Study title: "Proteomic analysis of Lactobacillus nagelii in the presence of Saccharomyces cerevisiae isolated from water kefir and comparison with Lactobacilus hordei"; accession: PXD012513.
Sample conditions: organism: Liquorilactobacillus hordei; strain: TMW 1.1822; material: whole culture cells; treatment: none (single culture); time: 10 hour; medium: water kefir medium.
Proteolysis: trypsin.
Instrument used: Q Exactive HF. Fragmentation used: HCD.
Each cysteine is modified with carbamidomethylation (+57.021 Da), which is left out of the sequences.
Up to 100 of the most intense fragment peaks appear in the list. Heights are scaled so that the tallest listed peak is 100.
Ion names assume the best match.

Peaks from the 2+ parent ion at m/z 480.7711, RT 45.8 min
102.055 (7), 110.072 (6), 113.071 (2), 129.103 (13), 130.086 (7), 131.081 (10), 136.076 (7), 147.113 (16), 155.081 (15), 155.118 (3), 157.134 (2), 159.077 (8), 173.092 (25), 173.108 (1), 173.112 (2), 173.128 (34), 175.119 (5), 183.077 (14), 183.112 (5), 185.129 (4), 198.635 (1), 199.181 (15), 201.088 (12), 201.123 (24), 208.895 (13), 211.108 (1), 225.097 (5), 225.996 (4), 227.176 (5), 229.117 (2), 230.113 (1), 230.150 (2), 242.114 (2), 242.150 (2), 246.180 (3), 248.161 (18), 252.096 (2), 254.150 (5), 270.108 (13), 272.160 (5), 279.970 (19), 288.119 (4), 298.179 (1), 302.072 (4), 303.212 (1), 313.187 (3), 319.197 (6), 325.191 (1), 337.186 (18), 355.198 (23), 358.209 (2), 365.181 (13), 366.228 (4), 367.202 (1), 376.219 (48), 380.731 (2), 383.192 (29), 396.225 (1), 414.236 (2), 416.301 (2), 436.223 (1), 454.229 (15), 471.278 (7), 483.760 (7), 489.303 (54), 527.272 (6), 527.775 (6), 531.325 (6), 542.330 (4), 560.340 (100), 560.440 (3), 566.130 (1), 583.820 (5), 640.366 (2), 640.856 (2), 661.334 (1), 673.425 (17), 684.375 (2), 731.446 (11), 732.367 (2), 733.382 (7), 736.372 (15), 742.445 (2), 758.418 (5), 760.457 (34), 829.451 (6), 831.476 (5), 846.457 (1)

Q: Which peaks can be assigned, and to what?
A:
mz,ion
147.113,y1 +K
248.161,y2 +T
319.197,y3 +A
376.219,y4 +G
489.303,y5 +L
560.340,y6 +A
673.425,y7 +L
760.457,y8 +S
380.731,y8^2
201.088,b2 +EA
288.119,b3 +S
129.103,y1-H2O
130.086,y1-NH3
230.150,y2-H2O
358.209,y4-H2O
542.330,y6-H2O
272.160,y6-NH3^2
742.445,y8-H2O
183.077,b2-H2O
270.108,b3-H2O
383.192,b4-H2O
454.229,b5-H2O
102.055,a1
173.092,a2
131.081,int AS-CO
157.134,int LA-CO
159.077,int AS
173.128,int SL-CO
183.112,int SL-H2O
185.129,int LA
201.123,int SL
230.113,int GAT
242.150,int ALG
313.187,int ALGA

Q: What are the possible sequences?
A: EASLALGATK - 99%